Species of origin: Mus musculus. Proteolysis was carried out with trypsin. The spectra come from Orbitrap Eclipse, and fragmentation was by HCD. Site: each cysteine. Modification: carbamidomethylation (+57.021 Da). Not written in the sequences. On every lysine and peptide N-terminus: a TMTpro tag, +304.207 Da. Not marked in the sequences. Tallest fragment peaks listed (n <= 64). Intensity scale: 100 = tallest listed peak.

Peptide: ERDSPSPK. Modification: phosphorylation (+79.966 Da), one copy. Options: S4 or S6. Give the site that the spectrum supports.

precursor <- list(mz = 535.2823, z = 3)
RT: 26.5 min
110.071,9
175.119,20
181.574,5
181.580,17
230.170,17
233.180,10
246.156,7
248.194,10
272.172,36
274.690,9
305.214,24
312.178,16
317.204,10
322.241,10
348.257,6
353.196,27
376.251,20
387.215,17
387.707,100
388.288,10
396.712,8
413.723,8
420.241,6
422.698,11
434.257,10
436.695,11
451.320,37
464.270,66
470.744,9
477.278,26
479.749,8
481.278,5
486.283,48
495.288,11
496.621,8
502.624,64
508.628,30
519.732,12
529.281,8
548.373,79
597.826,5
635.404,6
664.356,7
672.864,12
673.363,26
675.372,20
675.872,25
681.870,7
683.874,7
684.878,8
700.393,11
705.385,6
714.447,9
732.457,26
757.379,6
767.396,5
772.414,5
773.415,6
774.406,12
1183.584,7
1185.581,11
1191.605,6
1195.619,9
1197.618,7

The site is S4, and the peptide is written ERDS(ph)PSPK. When tested against b4^2 at 436.695, y3 at 635.404 and y4 at 732.457, the placement at S4 holds and the placement at S6 does not.

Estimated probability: 0.99
Assigned peaks: 274.690: y2^2, 305.214: tag ion, 353.196: b3^2, 387.707: b4-98^2, 434.257: b1, 436.695: b4^2, 451.320: y1, 479.749: b6-98^2, 502.624: p-98^3, 519.732: b6-18^2, 529.281: p-18^3, 548.373: y2, 635.404: y3, 705.385: b3, 714.447: y4-18, 732.457: y4, 774.406: b4-98